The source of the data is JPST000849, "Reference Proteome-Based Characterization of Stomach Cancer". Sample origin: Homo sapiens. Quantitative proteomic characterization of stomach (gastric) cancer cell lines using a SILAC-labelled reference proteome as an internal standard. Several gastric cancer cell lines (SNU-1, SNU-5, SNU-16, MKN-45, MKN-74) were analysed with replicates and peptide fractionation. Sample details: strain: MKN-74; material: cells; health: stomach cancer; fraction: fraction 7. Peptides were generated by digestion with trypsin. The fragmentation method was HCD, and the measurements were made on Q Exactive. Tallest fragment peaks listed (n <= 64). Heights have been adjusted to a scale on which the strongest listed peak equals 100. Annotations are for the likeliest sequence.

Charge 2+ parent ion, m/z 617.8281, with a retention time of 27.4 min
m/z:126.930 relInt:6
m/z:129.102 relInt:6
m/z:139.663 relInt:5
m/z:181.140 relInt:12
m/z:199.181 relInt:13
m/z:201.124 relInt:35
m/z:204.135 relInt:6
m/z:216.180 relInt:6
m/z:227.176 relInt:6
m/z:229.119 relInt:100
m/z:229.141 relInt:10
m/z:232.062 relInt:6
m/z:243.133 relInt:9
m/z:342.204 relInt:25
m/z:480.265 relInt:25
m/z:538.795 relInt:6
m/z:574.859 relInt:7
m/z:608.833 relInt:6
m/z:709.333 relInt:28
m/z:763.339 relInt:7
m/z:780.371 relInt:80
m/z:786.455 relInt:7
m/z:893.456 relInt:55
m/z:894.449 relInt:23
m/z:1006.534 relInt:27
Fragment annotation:
y1+ 181.140
II-CO internal 199.181
a2+ 201.124
II internal 227.176
b2+ 229.119
EI internal 243.133
b3+ 342.204
y4+ 480.265
y6+ 709.333
y7-NH3+ 763.339
y7+ 780.371
y8+ 893.456
y9+ 1006.534
Hits: {"VEIIANDQGNR[Label:13C(6)]": 0.75, "VEILANDQGNR[Label:13C(6)]": 0.25}
The I/L forms fit the peaks equally well.
Measured neutral mass: 1233.642 Da